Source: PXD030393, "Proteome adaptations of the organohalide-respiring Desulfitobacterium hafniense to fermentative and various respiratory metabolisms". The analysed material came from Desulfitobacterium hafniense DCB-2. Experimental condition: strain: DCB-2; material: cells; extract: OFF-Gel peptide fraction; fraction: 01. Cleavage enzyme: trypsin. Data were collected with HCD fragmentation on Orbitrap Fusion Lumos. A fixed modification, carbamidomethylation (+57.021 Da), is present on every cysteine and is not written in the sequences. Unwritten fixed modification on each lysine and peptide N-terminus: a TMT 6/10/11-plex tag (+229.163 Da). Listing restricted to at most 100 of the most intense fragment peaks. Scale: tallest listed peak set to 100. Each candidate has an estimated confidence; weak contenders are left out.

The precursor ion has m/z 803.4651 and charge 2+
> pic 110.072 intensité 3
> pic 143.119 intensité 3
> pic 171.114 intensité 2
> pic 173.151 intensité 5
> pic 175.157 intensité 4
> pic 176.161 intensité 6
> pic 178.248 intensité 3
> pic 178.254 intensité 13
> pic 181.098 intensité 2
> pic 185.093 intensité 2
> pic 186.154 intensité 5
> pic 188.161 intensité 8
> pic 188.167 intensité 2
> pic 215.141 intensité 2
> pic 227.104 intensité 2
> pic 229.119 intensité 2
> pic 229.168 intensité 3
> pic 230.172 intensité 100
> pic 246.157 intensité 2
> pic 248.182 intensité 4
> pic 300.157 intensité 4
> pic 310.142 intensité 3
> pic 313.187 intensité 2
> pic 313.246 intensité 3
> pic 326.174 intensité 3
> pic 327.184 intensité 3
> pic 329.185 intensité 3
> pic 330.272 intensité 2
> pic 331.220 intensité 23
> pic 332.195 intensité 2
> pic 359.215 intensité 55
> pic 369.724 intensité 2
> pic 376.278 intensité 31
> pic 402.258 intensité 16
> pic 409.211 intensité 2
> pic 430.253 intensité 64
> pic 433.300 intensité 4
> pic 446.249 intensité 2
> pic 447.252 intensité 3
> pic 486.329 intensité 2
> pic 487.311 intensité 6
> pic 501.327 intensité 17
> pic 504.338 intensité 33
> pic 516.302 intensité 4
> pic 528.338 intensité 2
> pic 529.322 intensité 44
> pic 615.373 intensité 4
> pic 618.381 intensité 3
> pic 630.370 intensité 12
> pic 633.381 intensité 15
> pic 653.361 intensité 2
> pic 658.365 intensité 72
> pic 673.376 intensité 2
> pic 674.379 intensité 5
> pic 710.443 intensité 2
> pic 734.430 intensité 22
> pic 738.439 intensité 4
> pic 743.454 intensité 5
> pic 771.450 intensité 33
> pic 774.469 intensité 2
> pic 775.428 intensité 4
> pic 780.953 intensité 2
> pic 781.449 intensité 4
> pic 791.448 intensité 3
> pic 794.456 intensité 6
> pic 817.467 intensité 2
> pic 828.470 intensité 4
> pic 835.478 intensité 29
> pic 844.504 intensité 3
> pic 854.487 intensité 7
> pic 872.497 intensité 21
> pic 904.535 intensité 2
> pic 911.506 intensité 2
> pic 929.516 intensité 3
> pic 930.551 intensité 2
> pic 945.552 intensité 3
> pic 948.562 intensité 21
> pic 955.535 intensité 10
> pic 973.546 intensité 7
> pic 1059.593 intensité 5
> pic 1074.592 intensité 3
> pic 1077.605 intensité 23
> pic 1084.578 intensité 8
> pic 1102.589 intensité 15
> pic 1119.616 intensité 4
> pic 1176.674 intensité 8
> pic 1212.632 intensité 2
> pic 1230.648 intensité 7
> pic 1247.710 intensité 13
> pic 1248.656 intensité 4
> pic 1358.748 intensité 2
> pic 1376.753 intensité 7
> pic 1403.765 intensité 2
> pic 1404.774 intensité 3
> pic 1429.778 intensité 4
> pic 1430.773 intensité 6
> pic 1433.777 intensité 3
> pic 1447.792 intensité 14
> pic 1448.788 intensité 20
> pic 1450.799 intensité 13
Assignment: EAVELTTEQK, high, 99%
Mods: only the fixed ones | Elemental formula: C64[13C]8H122N14[15N]2O24 | Calculated monoisotopic mass: 1604.9027 Da | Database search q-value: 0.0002 | Stretches of unproven order: none
Fragment annotation:
143.119	internal AV-28
171.114	internal AV
215.141	internal LT
229.119	internal VE
230.172	whole tag
300.157	internal AVE
331.220	a1
359.215	b1
376.278	y1
402.258	a2
430.253	b2
486.329	y2-18
487.311	y2-17
501.327	a3
504.338	y2
529.322	b3
615.373	y3-18
630.370	a4
633.381	y3
658.365	b4
734.430	y4
743.454	a5
771.450	b5
794.456	parent-18^2
817.467	y5-18
835.478	y5
844.504	a6
854.487	b6-18
872.497	b6
930.551	y6-18
945.552	a7
948.562	y6
955.535	b7-18
973.546	b7
1059.593	y7-18
1074.592	a8
1077.605	y7
1084.578	b8-18
1102.589	b8
1176.674	y8
1212.632	b9-18
1230.648	b9
1247.710	y9